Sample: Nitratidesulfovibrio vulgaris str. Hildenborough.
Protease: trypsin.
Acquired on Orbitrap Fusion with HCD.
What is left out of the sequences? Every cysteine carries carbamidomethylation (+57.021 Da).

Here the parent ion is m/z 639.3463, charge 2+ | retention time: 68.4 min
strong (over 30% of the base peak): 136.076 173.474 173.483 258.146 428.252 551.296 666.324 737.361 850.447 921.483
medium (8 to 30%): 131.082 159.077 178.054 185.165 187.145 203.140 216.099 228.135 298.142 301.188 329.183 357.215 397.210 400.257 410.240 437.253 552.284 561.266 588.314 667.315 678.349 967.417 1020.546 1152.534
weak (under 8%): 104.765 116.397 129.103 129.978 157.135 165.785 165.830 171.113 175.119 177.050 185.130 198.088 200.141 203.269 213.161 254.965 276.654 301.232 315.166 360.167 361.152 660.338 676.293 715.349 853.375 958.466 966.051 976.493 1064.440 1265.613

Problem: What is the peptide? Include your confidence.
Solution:
1. SGLVAIAN(+0.98)GTAFR [almost certain]

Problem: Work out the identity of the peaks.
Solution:
* 131.082 = GT-CO internal
* 157.135 = AI-CO internal
* 159.077 = GT internal
* 171.113 = GL internal
* 175.119 = y1
* 185.130 = AI internal
* 185.165 = LV-CO internal
* 213.161 = LV internal
* 258.146 = b3
* 357.215 = b4
* 400.257 = a5
* 410.240 = b5-H2O
* 428.252 = b5
* 551.296 = y5
* 666.324 = y6
* 737.361 = y7
* 850.447 = y8
* 921.483 = y9
* 1020.546 = y10

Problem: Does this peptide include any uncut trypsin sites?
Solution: No site was missed.

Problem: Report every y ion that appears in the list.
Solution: y1, y5, y6, y7, y8, y9 and y10.